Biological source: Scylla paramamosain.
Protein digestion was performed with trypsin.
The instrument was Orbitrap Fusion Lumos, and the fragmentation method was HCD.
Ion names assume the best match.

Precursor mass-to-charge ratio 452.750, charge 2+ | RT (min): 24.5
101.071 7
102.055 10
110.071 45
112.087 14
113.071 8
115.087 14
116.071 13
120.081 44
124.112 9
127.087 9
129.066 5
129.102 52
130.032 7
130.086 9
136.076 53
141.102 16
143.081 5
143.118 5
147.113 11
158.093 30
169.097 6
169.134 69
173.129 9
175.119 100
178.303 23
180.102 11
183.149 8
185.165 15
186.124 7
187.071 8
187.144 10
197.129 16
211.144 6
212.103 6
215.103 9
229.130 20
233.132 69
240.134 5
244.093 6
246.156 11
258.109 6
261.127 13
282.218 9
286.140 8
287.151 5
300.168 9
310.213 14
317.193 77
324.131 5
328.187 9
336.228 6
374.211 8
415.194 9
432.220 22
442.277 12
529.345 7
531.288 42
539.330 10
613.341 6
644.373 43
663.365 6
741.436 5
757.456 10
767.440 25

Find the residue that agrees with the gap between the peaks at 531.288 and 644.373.
Gap: 113.085 | Match: leucine or isoleucine (L/I) | Residue mass: 113.084

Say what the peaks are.
175.119,y1 +R
246.156,y2 +A
317.193,y3 +A
432.220,y4 +D
531.288,y5 +V
644.373,y6 +I
757.456,y7 +L
261.127,b2 +M[Oxidation]L
374.211,b3 +I
158.093,y1-NH3
229.130,y2-NH3
300.168,y3-NH3
415.194,y4-NH3
197.129,b2-CH4SO
310.213,b3-CH4SO
233.132,a2
115.087,int(AA-CO)
143.081,int(AA)
187.071,int(DA)
215.103,int(VD)
258.109,int(DAA)
286.140,int(VDA)
328.187,int(IVD)
112.087,imm R-NH3

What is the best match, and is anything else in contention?
M[Oxidation]LIVDAAR
P(correct): 99%